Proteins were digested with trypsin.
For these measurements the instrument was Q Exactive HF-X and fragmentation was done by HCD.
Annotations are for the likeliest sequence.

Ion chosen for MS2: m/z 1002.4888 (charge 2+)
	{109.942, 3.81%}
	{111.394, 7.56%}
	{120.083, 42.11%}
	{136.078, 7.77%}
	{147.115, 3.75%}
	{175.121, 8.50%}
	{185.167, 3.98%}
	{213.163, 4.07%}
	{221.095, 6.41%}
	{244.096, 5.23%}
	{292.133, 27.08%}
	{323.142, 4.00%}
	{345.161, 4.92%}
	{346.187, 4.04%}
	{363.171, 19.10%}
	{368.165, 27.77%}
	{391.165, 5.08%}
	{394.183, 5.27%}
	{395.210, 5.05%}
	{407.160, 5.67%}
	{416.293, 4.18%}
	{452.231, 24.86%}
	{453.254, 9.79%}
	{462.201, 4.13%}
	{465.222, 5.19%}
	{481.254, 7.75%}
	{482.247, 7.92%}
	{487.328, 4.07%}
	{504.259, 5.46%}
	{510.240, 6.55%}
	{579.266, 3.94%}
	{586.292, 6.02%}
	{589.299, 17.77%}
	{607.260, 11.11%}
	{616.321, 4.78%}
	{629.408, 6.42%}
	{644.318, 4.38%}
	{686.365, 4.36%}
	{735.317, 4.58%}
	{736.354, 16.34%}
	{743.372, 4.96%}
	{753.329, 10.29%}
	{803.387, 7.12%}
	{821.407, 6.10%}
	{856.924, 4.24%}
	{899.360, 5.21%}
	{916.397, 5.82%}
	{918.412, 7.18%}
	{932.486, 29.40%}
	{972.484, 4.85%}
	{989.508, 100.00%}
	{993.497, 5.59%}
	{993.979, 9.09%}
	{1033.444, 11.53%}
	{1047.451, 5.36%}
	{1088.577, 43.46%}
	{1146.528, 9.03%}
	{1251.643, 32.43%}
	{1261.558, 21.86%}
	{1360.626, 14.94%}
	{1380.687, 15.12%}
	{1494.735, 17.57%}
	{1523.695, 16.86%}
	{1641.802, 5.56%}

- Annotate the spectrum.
  175.121 = y1 +R; 395.210 = y3 +GY; 452.231 = y4 +G; 932.486 = y8; 989.508 = y9 +G; 1088.577 = y10 +V; 1251.643 = y11 +Y; 1380.687 = y12 +E; 1494.735 = y13 +N; 1641.802 = y14 +F; 821.407 = y14++; 856.924 = y15++ +A; 292.133 = b3 +SGF; 363.171 = b4 +A; 510.240 = b5 +F; 753.329 = b7 +NE; 916.397 = b8 +Y; 972.484 = y9-NH3; 345.161 = b4-H2O; 607.260 = b6-NH3; 735.317 = b7-H2O; 482.247 = a5; 993.979 = precursor-NH3++; 221.095 = int GY; 244.096 = int NE; 391.165 = int FNE; 407.160 = int NEY; 462.201 = int AFNE; 120.083 = immonium F; 136.078 = immonium Y

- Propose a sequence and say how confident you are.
  SGFAFNEYVGPVFHGGYR
Match probability: 99%

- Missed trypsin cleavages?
  None.

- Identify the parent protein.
  pyridoxal kinase (pdxK, A0AAW9K2D8, Carnobacterium maltaromaticum), residues 250 to 267.